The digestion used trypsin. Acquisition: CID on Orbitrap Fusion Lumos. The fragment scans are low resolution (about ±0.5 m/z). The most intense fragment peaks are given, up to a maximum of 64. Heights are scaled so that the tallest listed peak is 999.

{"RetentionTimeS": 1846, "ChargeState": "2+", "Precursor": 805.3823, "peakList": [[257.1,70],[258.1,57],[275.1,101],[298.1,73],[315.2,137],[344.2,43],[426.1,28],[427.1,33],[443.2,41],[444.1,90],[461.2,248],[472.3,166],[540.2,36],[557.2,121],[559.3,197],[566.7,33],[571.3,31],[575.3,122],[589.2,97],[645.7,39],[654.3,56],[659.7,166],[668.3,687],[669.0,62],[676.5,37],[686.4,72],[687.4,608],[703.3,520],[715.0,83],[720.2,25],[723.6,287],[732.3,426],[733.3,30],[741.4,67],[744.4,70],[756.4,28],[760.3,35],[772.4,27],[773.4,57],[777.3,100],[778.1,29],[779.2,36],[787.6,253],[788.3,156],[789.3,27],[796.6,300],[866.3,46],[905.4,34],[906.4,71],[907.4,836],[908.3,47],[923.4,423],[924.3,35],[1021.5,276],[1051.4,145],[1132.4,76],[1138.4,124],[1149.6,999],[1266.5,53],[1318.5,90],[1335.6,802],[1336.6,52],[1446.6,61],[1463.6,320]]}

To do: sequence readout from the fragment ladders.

With a charge of 2+, the precursor at m/z 805.3823 amounts to 1608.750 Da as a neutral molecule.

Reading from the C-terminal end, the y series starts at water plus a proton (19.018):
y2 275.1: +256.1 = perhaps Q + Q
y3 461.2: +186.1 = W
y4 589.2: +128.0 = Q
y5 703.3: +114.1 = N
y6 866.3: +163.0 = Y
y7 923.4: +57.1 = G
y8 1051.4: +128.0 = Q
y9 1138.4: +87.0 = S
y10 1266.5: +128.1 = Q
Remainder from the last y ion to MH+: 343.3 = N with the terminal +229.16

From a start of one proton (1.007), the b ions read from the N-terminal end:
b1 344.2: +343.2 = N with the terminal +229.16
b2 472.3: +128.1 = Q
b3 559.3: +87.0 = S
b4 687.4: +128.1 = Q
b5 744.4: +57.0 = G
b6 907.4: +163.0 = Y
b7 1021.5: +114.1 = N
b8 1149.6: +128.1 = Q
b9 1335.6: +186.0 = W
b10 1463.6: +128.0 = Q
Spacing between the final b ion and MH+ minus water: 128.1 = Q

The match is (+229.16)-NQSQGYNQWQQ (calculated mass 1608.748 Da).

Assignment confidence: very high, 99%
Interpreted peaks:
  1149.6 b8
  907.4 b6
  1335.6 b9
  687.4 b4
  703.3 y5
  923.4 y7
  1463.6 b10
  796.6 precursor-H2O++
  1021.5 b7
  461.2 y3
  559.3 b3
  472.3 b2
  1051.4 y8
  1138.4 y9
  275.1 y2
  589.2 y4
  444.1 y3-NH3 or a2
  1318.5 b9-NH3
  1132.4 b8-NH3
  906.4 y7-NH3
  257.1 y2-H2O
  744.4 b5
  1446.6 b10-NH3
  1266.5 y10
  1336.6 b9 isotope
  908.3 b6 isotope
  866.3 y6
  344.2 b1
  443.2 y3-H2O
  924.3 y7 isotope
  905.4 y7-H2O
  571.3 y4-H2O